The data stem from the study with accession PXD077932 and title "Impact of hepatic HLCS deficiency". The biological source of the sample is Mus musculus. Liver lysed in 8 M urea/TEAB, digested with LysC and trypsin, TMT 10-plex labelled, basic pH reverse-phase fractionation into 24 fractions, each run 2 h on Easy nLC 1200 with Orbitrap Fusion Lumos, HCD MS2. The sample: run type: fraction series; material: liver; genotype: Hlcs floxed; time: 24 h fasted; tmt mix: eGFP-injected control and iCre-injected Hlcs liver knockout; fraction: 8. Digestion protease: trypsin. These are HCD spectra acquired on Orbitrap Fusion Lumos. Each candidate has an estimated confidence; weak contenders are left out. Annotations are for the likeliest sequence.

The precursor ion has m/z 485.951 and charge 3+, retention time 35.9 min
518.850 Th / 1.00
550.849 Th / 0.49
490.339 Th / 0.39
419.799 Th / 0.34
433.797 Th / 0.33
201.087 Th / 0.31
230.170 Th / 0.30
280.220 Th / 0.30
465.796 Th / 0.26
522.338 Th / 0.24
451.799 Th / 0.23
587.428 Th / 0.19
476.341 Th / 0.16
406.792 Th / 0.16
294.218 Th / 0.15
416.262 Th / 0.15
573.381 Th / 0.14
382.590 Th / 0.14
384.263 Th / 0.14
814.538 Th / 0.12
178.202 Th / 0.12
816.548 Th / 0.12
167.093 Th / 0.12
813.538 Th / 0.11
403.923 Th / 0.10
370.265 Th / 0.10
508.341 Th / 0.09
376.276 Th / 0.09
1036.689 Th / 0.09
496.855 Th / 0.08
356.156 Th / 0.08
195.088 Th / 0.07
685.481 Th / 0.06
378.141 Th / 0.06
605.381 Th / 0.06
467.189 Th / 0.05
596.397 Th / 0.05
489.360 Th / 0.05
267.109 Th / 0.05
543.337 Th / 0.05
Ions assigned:
201.087,y_2-H2O
230.170,cleaved tag
294.218,b_1 2+
356.156,y_3
416.262,b_3 2+
465.796,b_4 2+
522.338,b_5 2+
550.849,b_6 2+
587.428,b_1
1036.689,b_6-CH4SO
Possible identities:
#1 [+229.1629]-K[+229.1629]PM[+15.9949]VLGHEA (confidence 95%)
Modifications: a TMT 6/10/11-plex tag on the N-terminus, a TMT 6/10/11-plex tag on K1 and oxidation on M3
Matched intensity: 32%
Bonds covered: 5 of 8
Peptide ends: one end was not made by the enzyme